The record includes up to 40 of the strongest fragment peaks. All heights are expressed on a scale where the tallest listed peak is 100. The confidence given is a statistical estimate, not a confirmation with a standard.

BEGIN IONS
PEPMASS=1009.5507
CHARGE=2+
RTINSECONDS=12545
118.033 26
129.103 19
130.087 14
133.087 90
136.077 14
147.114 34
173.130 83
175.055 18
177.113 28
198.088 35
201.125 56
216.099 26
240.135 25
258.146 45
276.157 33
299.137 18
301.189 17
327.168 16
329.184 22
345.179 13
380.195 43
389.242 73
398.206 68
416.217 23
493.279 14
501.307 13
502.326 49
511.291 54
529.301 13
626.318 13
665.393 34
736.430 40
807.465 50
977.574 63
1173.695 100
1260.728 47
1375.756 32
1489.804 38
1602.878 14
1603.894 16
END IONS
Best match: TVGSALNDSPVGLAAYILEK - almost certain, 99%
Chemical formula: C90H148N22O30
From protein: Epoxide hydrolase 1 (EPHX1, P07099)
Protein positions: 309-328
Taxon: Homo sapiens
Peak assignments: 129.103 y1-H2O, 130.087 y1-NH3, 136.077 imm. Y, 147.114 y1, 173.130 a2, 198.088 int. GSA-H2O, 201.125 b2, 216.099 int. GSA, 240.135 b3-H2O, 258.146 b3, 276.157 y2, 327.168 b4-H2O, 329.184 int. GSAL, 345.179 b4, 389.242 y3, 398.206 b5-H2O, 416.217 b5, 501.307 a6, 502.326 y4, 511.291 b6-H2O, 529.301 b6, 626.318 b7-NH3, 665.393 y5, 736.430 y6, 807.465 y7, 977.574 y9, 1173.695 y11, 1260.728 y12, 1375.756 y13, 1489.804 y14, 1602.878 y15, 1603.894 y15 iso1

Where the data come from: The sample was taken from Homo sapiens. The sample: method: Q Exactive, LC-MS/MS. These are HCD spectra.